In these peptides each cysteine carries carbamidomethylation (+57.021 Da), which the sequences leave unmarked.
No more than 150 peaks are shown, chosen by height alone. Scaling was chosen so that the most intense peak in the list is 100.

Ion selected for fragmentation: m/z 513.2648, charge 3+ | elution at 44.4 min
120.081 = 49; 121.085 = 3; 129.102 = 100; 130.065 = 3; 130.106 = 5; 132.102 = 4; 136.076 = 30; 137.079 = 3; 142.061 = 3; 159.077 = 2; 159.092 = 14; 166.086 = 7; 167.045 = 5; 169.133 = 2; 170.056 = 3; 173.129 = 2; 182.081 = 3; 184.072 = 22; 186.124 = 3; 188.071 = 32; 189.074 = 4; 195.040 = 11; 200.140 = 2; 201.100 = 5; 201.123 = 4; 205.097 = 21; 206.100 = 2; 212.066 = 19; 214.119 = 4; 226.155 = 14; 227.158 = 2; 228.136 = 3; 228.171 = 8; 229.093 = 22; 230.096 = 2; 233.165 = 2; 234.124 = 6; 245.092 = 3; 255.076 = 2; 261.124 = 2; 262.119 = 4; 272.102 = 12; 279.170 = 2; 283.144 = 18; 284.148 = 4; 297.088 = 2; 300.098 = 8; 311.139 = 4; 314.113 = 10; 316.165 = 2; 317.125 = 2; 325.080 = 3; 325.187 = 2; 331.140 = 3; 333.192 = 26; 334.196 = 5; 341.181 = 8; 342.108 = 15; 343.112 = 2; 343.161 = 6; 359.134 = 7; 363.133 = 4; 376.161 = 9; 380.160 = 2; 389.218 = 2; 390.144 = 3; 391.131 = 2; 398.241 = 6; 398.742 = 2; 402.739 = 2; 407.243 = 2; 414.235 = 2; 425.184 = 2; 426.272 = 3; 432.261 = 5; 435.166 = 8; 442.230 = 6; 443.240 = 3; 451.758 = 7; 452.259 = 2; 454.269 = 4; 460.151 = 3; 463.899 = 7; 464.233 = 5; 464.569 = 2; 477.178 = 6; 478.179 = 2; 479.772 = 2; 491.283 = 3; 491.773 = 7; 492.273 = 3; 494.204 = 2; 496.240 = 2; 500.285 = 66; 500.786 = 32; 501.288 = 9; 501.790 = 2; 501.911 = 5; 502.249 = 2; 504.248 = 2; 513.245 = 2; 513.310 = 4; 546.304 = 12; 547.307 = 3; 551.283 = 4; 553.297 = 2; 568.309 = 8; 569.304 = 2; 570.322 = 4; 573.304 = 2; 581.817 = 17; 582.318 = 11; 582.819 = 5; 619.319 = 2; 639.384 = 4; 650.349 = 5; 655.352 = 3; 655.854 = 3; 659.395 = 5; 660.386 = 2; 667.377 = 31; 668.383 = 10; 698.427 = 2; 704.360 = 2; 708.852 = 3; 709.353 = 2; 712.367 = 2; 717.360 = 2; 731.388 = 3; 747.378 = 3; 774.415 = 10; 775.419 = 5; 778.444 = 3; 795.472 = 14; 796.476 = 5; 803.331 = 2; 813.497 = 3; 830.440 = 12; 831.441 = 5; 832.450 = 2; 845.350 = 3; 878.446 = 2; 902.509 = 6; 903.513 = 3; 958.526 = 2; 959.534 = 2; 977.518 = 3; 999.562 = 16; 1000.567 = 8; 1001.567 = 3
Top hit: NNFYPKDINVKW
Confidence: 99%
Formula: C73H104N18O19
Theoretical neutral mass: 1536.7725 Da
Precursor mass error: +0.0 ppm
Bond coverage: 10 of 11
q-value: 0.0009
Neutral mass: 1536.773 Da
Residues the ladder does not order: D7-I8
Fragment matches: 500.285 y8++, 120.081 imm. F, 500.786 y8++ 13C, 667.377 internal PKDINV, 136.076 imm. Y, 333.192 y2, 229.093 b2, 205.097 y1, 212.066 b2-NH3, 283.144 internal FY-CO, 581.817 y9++, 999.562 y8, 159.092 imm. W, 226.155 internal PK, 546.304 y4, 582.318 y9++ 13C, 774.415 y6, 668.383 internal PKDINV 13C, 501.288 y8++ 13C2, 376.161 b3, 1000.567 y8 13C, 568.309 internal PKDIN, 228.171 internal VK, 341.181 internal PKD, 491.773 y8-NH3++, 359.134 b3-NH3, 451.758 y7++, 902.509 y7, 234.124 internal NF-CO, 343.161 internal DIN, 442.230 internal DINV, 432.261 y3, 201.100 a2, 334.196 y2 13C, 775.419 y6 13C, 582.819 y9++ 13C2, 454.269 internal PKDI, 311.139 internal FY, 214.119 internal NV, 284.148 internal FY-CO 13C, 262.119 internal NF, 121.085 imm. F 13C, 492.273 y8-NH3++ 13C, 186.124 internal NV-CO, 655.352 y10++, 903.513 y7 13C, 491.283 y8-H2O++, 655.854 y10++ 13C, 137.079 imm. Y 13C, 547.307 y4 13C, 1001.567 y8 13C2, 228.136 internal IN, 573.304 y9-NH3++, 206.100 y1 13C, 230.096 b2 13C, 501.790 y8++ 13C3, 504.248 internal YPKD, 200.140 internal IN-CO, 316.165 y2-NH3, 261.124 internal YP, 425.184 internal NFY, 712.367 y11++, 452.259 y7++ 13C, 389.218 internal YPK, 227.158 internal PK 13C

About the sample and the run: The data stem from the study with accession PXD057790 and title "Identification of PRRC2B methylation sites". Derived from Homo sapiens. Proteolytic enzyme: chymotrypsin. Instrument and fragmentation method: Q Exactive, HCD.